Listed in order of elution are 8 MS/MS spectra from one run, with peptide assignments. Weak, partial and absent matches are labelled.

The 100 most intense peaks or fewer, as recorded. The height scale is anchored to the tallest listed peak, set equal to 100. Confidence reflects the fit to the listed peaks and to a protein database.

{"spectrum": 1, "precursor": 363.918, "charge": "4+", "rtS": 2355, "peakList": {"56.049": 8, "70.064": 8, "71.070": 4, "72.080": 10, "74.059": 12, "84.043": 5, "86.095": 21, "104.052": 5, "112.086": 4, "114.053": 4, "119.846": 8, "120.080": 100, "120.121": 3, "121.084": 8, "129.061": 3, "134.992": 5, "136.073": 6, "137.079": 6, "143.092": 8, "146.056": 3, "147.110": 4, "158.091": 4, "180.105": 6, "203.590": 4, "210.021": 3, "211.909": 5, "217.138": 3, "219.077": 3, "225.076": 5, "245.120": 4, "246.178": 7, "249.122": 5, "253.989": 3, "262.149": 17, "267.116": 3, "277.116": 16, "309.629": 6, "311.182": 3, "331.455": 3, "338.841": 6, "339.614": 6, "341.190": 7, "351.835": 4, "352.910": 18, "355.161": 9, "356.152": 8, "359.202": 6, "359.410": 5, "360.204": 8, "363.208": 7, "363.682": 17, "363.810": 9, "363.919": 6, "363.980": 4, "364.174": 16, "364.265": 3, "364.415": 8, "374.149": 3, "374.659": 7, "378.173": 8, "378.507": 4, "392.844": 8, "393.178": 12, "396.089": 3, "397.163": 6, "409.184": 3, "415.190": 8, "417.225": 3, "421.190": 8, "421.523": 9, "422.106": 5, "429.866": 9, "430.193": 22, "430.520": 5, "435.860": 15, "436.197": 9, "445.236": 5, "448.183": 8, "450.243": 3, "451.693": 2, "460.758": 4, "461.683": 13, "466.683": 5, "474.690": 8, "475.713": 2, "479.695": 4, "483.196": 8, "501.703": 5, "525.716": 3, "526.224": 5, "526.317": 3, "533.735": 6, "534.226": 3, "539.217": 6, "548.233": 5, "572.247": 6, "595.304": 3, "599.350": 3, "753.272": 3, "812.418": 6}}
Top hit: FEIVHEEATPSR with a potassium ion in place of a proton (+37.956 Da) (unlocalised)
P(correct): 90%
Could also be: none close
Fragment assignments: 70.06 (immonium P); 72.08 (immonium V); 74.06 (immonium T); 84.04 (immonium E-H2O); 86.10 (immonium L/I); 112.09 (immonium R-NH3); 120.08 (immonium F); 121.08 (immonium F M+1); 158.09 (y1-NH3); 180.11 (y3 2+); 245.12 (y2-NH3); 249.12 (a2); 262.15 (y2); 277.12 (b2); 341.19 (y3-H2O); 355.16 (y9 3+); 359.20 (y3); 359.41 (prec-H2O 4+); 392.84 (y10 3+); 393.18 (y10 3+ M+1); 397.16 (b6 2+); 435.86 (y11 3+); 436.20 (y11 3+ M+1); 461.68 (b7 2+)

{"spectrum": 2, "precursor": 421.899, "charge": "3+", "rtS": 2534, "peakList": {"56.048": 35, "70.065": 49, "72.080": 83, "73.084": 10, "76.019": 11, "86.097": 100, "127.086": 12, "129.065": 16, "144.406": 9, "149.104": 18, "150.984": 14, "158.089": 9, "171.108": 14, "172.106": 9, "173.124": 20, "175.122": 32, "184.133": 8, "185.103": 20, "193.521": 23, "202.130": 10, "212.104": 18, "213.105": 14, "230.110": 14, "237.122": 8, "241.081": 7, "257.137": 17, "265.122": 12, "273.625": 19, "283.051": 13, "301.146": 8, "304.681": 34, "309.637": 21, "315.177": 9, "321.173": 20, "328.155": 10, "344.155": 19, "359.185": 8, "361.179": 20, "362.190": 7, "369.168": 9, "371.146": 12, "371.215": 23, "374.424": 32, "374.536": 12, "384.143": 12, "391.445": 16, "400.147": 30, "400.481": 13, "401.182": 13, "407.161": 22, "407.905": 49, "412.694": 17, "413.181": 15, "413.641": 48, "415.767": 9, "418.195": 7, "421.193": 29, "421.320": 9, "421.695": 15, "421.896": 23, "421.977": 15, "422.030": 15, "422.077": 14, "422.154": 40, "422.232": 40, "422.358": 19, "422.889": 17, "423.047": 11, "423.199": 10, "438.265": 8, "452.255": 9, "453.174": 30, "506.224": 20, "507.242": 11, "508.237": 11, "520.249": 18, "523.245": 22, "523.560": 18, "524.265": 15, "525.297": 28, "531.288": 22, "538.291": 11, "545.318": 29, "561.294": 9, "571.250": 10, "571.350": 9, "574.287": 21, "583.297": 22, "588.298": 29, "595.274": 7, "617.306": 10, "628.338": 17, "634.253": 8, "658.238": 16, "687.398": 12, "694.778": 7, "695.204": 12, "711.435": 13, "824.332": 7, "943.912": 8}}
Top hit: VDK(carb)HLPGIGER
P(correct): 90%
Could also be: none close
Fragment assignments: 70.07 (immonium P); 72.08 (immonium V); 73.08 (immonium V M+1); 86.10 (immonium L/I); 158.09 (y1-NH3); 175.12 (y1); 344.16 (y3-NH3); 361.18 (y3); 371.22 (y7 2+); 421.90 (prec 3+); 452.26 (b8 2+); 525.30 (y9 2+); 531.29 (y5); 574.29 (y10-NH3 2+); 628.34 (y6)

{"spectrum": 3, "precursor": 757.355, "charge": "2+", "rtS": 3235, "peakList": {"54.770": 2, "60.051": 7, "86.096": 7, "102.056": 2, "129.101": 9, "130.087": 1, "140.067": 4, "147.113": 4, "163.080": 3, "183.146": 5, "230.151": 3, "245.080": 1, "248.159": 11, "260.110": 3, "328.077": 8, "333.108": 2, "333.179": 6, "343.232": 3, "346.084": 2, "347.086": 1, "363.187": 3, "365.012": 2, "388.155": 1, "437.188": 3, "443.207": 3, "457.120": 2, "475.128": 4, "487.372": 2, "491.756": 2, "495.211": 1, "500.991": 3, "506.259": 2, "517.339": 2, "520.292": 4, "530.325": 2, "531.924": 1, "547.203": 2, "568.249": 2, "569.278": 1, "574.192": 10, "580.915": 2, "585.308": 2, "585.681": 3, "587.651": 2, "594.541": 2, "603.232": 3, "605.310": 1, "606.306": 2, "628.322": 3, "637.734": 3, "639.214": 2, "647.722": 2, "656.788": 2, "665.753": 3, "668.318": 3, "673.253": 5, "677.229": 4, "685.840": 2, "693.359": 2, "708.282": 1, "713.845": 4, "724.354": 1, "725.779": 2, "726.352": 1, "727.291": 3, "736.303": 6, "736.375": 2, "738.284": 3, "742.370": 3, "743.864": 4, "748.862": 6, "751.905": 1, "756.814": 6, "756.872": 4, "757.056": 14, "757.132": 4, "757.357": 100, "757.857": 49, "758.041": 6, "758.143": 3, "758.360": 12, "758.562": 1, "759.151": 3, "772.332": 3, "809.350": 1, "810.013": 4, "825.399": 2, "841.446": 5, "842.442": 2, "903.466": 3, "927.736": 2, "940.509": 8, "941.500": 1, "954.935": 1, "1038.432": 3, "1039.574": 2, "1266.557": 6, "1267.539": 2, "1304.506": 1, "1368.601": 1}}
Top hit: (fo)-DSDEVVVHELDTK
P(correct): 85%
Could also be: none close
Fragment assignments: 86.10 (immonium L/I); 129.10 (y1-H2O); 130.09 (y1-NH3); 147.11 (y1); 230.15 (y2-H2O); 248.16 (y2); 328.08 (b3-H2O); 346.08 (b3); 363.19 (y3); 457.12 (b4-H2O); 475.13 (b4); 520.29 (y9 2+); 574.19 (b5); 605.31 (y5); 673.25 (b6); 685.84 (y12 2+); 724.35 (y6-H2O); 742.37 (y6); 772.33 (b7); 841.45 (y7); 842.44 (y7 M+1); 940.51 (y8); 1038.43 (b9); 1039.57 (y9); 1266.56 (b11)

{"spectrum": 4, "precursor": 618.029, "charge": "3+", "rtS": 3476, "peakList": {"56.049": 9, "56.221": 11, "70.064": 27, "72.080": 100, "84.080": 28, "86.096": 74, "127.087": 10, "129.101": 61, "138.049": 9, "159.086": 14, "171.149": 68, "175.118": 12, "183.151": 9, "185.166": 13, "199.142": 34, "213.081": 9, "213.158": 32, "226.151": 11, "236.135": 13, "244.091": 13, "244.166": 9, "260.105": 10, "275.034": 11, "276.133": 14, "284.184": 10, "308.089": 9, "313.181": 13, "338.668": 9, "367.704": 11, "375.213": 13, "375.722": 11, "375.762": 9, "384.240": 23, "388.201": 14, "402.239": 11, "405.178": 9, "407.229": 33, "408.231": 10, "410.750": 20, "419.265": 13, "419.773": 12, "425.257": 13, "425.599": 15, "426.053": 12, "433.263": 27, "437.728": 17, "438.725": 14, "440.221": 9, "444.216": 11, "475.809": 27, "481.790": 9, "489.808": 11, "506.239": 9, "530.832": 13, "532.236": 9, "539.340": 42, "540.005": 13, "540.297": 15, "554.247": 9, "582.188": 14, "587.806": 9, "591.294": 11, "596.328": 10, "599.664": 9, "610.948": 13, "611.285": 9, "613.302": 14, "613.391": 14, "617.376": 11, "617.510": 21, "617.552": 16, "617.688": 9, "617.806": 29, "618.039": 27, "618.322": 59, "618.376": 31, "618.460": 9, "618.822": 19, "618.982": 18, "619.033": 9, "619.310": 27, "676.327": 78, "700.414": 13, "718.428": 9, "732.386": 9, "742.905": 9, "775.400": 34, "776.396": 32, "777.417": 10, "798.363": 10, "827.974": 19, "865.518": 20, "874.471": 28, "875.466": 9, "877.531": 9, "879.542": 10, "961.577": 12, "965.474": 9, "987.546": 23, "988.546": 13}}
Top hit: VVKPGNK(carb)VLVVGPDYPK
P(correct): 20%
Could also be: VVK(carb)PGNKVLVVGPDYPK (15%)
Fragment assignments for the first candidate: 70.06 (immonium P); 72.08 (immonium V); 84.08 (immonium K-NH3); 86.10 (immonium L/I); 129.10 (y1-H2O); 171.15 (a2); 185.17 (VL-CO internal); 199.14 (b2); 213.16 (VL internal); 244.17 (y2); 338.67 (y6 2+); 375.21 (b7-NH3 2+); 388.20 (y7 2+); 407.23 (y3); 408.23 (y3 M+1); 433.26 (b8 2+); 437.73 (y8 2+); 440.22 (PGNK(carb) internal); 489.81 (b9 2+); 530.83 (b10-NH3 2+); 539.34 (b10 2+); 676.33 (y6); 775.40 (y7); 776.40 (y7 M+1); 865.52 (b8); 874.47 (y8); 961.58 (b9-NH3); 987.55 (y9); 988.55 (y9 M+1)

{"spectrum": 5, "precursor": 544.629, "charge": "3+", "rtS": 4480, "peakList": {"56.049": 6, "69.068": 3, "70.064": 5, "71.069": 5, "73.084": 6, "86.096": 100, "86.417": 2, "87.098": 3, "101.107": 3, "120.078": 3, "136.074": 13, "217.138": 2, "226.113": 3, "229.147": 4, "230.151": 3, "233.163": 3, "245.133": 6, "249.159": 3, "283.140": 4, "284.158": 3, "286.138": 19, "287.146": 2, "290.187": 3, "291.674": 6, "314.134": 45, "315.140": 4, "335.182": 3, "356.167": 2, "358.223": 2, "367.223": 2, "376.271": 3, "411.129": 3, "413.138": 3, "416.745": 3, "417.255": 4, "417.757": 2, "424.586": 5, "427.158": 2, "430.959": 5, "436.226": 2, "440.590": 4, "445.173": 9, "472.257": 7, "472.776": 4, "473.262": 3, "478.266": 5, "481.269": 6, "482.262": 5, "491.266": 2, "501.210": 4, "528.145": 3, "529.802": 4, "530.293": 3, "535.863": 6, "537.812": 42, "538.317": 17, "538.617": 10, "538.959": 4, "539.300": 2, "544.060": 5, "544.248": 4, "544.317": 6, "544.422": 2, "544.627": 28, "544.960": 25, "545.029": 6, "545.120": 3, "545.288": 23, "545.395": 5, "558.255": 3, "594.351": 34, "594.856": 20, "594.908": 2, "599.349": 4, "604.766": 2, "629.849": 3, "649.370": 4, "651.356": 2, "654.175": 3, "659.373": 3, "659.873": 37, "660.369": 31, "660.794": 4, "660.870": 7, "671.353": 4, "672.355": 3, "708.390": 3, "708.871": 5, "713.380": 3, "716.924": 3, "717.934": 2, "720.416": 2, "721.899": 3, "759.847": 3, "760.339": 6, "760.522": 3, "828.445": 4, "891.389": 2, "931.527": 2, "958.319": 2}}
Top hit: (fo)-GDIMLLEIHRPGPR
P(correct): 85%
Could also be: none close
Fragment assignments: 70.06 (immonium P); 86.10 (immonium L/I); 87.10 (immonium L/I M+1); 217.14 (IM-CO internal); 245.13 (IM internal); 286.14 (a3); 291.67 (y5 2+); 314.13 (b3); 315.14 (b3 M+1); 416.75 (y7 2+); 427.16 (b4-H2O); 445.17 (b4); 472.26 (y8-H2O 2+); 481.27 (y8 2+); 537.81 (y9 2+); 538.32 (y9 2+ M+1); 538.62 (prec-H2O 3+); 538.96 (prec-NH3 3+); 544.63 (prec 3+); 544.96 (prec 3+ M+1); 558.26 (b5); 594.35 (y10 2+); 594.86 (y10 2+ M+1); 651.36 (y11-NH3 2+); 659.87 (y11 2+); 660.37 (y11 2+ M+1); 660.87 (y11 2+ M+2); 671.35 (b6)

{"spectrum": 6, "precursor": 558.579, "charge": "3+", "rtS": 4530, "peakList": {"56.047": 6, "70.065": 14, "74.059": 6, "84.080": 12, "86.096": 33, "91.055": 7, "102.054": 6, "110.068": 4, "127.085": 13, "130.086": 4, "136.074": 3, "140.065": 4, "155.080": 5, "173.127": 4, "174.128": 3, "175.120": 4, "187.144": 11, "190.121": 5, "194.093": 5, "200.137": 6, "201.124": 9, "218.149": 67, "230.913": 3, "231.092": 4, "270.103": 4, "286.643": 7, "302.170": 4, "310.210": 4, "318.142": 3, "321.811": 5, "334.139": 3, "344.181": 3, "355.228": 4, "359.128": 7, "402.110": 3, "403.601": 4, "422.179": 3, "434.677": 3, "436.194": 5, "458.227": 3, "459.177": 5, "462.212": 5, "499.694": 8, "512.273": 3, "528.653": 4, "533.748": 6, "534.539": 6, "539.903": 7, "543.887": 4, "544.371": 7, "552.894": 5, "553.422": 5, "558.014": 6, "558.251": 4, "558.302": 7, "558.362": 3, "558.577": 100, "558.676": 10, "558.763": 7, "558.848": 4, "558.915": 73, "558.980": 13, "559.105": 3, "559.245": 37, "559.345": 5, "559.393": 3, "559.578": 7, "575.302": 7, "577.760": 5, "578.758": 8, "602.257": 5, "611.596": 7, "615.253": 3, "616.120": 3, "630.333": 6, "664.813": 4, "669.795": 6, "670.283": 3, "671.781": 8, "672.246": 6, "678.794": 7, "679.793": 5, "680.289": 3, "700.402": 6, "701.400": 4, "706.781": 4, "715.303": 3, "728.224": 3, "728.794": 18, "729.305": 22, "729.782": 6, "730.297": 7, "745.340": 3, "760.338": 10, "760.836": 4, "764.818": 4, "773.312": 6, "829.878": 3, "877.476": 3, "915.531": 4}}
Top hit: GPYAEEAIETLEDAK with a calcium ion in place of two protons (+37.947 Da); the site is not settled
P(correct): 90%
Could also be: none close
Fragment assignments: 70.07 (immonium P); 74.06 (y1 2+); 84.08 (immonium K-NH3); 86.10 (immonium L/I); 102.05 (immonium E); 127.09 (a2); 130.09 (y1-NH3); 136.07 (immonium Y); 155.08 (b2); 200.14 (y2-H2O); 201.12 (y2-NH3); 218.15 (y2); 318.14 (b3); 344.18 (TLE internal); 422.18 (y7 2+); 462.21 (y4); 552.89 (prec-NH3 3+); 558.58 (prec 3+); 575.30 (y5); 578.76 (y10 2+); 669.80 (y12-H2O 2+); 670.28 (y12-NH3 2+); 678.79 (y12 2+); 760.34 (y13 2+); 760.84 (y13 2+ M+1)

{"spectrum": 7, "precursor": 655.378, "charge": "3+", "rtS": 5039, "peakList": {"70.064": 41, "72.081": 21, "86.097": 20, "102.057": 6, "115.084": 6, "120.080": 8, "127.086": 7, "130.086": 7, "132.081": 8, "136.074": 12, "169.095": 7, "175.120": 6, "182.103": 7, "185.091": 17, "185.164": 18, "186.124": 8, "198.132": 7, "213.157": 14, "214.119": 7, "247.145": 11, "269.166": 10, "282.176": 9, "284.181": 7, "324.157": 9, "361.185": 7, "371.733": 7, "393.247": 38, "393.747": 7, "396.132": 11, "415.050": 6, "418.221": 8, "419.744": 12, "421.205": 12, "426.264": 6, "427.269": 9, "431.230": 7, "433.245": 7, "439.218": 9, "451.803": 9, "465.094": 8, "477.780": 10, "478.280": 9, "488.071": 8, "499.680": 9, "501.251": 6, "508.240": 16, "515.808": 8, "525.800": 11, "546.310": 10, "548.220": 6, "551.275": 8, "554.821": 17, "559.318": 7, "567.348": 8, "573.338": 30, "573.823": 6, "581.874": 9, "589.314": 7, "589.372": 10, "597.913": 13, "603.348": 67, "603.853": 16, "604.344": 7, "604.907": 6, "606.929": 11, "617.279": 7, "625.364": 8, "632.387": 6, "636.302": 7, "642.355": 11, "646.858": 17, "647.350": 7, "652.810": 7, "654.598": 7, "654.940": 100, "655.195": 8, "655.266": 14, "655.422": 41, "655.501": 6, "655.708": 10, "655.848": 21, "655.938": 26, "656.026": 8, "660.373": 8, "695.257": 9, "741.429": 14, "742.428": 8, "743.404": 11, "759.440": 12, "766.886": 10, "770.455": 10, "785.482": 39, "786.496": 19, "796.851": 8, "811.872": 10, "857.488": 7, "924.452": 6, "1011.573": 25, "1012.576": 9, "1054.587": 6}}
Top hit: LVNVFVSPPPEPVTGK(carb)LK
P(correct): 45%
Could also be: LVNVFVSPPPEPVTGKLK(carb) (45%)
Fragment assignments for the first candidate: 70.06 (immonium P); 72.08 (immonium V); 86.10 (immonium L/I); 120.08 (immonium F); 130.09 (y1-NH3); 185.09 (SP internal); 185.16 (a2); 186.12 (VN-CO internal); 213.16 (b2); 214.12 (VN internal); 247.15 (VF internal); 324.16 (PPE internal); 361.19 (NVF internal); 393.25 (y7 2+); 393.75 (y7 2+ M+1); 421.21 (PPPE internal); 426.26 (b4); 431.23 (FVSP internal); 433.25 (VFVS internal); 546.31 (y10-NH3 2+); 554.82 (y10 2+); 573.34 (b5); 589.37 (y5); 603.35 (y11 2+); 603.85 (y11 2+ M+1); 646.86 (y12 2+); 741.43 (b7-H2O); 742.43 (b7-H2O M+1); 759.44 (b7); 785.48 (y7); 1011.57 (y9); 1012.58 (y9 M+1)

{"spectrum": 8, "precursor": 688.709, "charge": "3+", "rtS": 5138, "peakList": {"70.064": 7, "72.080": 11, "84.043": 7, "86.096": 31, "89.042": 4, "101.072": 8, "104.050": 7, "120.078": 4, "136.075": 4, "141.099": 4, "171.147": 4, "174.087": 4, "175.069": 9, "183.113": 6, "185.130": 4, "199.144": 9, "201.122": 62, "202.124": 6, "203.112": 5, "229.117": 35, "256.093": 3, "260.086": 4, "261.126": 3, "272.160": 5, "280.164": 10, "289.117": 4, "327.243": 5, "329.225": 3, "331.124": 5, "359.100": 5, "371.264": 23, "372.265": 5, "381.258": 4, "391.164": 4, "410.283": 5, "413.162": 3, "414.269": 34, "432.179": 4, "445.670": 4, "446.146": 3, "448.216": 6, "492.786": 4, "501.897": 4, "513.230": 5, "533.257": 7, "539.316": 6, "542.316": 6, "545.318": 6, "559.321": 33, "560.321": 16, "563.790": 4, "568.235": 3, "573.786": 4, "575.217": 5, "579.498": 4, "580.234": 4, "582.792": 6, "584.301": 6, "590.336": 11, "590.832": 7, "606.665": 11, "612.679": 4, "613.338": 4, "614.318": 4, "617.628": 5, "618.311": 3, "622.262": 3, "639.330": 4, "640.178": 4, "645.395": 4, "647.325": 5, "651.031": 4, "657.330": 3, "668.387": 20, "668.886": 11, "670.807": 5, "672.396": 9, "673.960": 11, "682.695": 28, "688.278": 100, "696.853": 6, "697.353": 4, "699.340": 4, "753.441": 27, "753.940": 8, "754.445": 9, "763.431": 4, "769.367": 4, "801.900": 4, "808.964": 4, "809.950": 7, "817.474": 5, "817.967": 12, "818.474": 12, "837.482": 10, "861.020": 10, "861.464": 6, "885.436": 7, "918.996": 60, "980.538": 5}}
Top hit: DLN(deam)SQGLRPPVDVLPSLSR
P(correct): 50%
Could also be: DLNSQ(deam)GLRPPVDVLPSLSR (45%)
Fragment assignments for the first candidate: 70.06 (immonium P); 72.08 (immonium V); 84.04 (immonium Q-NH3); 86.10 (immonium L/I); 101.07 (immonium Q); 201.12 (a2); 202.12 (a2 M+1); 229.12 (b2); 280.16 (y5 2+); 331.12 (N(deam)SQ internal); 413.16 (b4-H2O); 559.32 (y5); 560.32 (y5 M+1); 590.34 (y11 2+); 590.83 (y11 2+ M+1); 647.33 (b12 2+); 668.39 (y12 2+); 668.89 (y12 2+ M+1); 672.40 (y6); 682.70 (prec-H2O 3+); 696.85 (b13 2+); 697.35 (b13 2+ M+1); 753.44 (y14 2+); 753.94 (y14 2+ M+1); 754.45 (y14 2+ M+2); 808.96 (y15-NH3 2+); 817.47 (y15 2+); 885.44 (b8)

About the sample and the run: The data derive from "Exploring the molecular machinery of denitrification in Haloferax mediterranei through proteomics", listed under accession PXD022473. The sample was taken from Haloferax mediterranei ATCC 33500. Conditions of this sample: strain: R-4 (ATCC 33500); material: membrane fraction (detergent micelles); genotype: wild type; treatment: anaerobic with 50 mM nitrate (denitrifying); time: 6 days anaerobic incubation; medium: 20% salt water with 0.5% yeast extract; extract: Triton X-100 solubilised membrane proteins; method: reversed-phase peptide LC, positive ESI QTOF, Auto MS/MS. The peptides result from digestion with trypsin. Peptides were fragmented with CID.